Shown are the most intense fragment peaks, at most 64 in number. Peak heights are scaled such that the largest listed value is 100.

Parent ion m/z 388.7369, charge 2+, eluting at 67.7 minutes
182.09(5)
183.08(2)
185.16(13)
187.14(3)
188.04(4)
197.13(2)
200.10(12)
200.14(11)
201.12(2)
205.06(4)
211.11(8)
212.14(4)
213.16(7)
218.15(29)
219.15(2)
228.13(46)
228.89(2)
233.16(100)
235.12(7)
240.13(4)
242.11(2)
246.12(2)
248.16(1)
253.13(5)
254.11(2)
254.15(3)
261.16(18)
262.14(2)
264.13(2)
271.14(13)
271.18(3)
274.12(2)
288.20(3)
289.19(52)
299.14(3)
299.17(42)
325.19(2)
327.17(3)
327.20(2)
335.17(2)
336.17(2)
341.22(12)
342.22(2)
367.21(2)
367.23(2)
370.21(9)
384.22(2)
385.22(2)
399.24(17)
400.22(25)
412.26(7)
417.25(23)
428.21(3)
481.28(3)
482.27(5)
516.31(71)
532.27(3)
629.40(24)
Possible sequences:
* FLVQAAK, 0.99
Calculated monoisotopic mass: 775.4592 Da
Mass error: +0.0 ppm
Intensity explained: 83%
Source protein: Oxidoreductase, FAD-binding (CT1139, Q8KDB5)
Residues: 1148-1154
Taxon: Chlorobaculum tepidum
Order not fixed by the main ion series: A6-K7
Matched peaks:
* 185.16 = internal LV-CO
* 200.10 = internal QA
* 200.14 = y2-H2O+
* 201.12 = y2-NH3+
* 213.16 = internal LV
* 218.15 = y2+
* 228.13 = internal VQ
* 233.16 = a2+
* 261.16 = b2+
* 271.14 = internal QAA
* 271.18 = y3-H2O+
* 289.19 = y3+
* 299.17 = internal VQA
* 341.22 = internal LVQ
* 342.22 = b3-H2O+
* 370.21 = internal VQAA
* 399.24 = y4-H2O+
* 400.22 = y4-NH3+
* 412.26 = internal LVQA
* 417.25 = y4+
* 516.31 = y5+
* 629.40 = y6+

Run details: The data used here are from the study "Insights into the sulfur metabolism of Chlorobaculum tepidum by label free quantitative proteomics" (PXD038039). Organism: Chlorobaculum tepidum TLS. Sample details: material: whole cell lysate; time: 40 hours post incubation. Protease used: trypsin. Fragmentation method: HCD.